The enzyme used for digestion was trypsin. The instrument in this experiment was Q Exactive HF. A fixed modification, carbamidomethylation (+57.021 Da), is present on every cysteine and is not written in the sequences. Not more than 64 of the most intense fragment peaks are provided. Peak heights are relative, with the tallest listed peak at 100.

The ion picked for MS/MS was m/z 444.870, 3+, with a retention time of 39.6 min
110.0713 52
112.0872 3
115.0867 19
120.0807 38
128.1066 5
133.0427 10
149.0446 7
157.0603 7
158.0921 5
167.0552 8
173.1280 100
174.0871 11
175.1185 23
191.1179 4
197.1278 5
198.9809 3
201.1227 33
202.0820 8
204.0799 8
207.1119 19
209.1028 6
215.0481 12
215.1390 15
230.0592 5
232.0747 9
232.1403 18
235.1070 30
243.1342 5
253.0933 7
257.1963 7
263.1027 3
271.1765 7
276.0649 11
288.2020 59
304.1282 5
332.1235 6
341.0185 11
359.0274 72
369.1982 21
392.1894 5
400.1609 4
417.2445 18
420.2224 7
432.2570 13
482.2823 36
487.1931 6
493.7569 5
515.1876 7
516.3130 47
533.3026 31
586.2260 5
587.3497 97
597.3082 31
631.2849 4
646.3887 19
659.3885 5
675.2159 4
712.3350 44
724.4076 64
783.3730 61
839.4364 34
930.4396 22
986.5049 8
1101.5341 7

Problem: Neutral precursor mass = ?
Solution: Using (m/z − 1.00728) × 3, the mass is 1331.588 Da.

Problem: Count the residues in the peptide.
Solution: Residues: 11.

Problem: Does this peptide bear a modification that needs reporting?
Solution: The answer is no.

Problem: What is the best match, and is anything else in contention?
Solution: ACDFDHAVELR (confidence 0.99)

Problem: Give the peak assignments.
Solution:
- 110.0713: Imm-H
- 112.0872: Imm-R-17
- 120.0807: Imm-F
- 133.0427: Imm-C(cam)
- 158.0921: y1-17
- 175.1185: y1
- 204.0799: a2
- 232.0747: b2
- 271.1765: y2-17
- 288.2020: y2
- 400.1609: internal-FDH
- 417.2445: y3
- 420.2224: y7^2
- 493.7569: y8^2
- 515.1876: internal-DFDH
- 516.3130: y4
- 587.3497: y5
- 631.2849: y10^2
- 724.4076: y6
- 839.4364: y7
- 986.5049: y8
- 1101.5341: y9

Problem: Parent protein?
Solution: ATP-dependent 6-phosphofructokinase (PFK, Q27778), residues 368 to 378; number of other genes with the same peptide: 2.

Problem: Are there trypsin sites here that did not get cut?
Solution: No.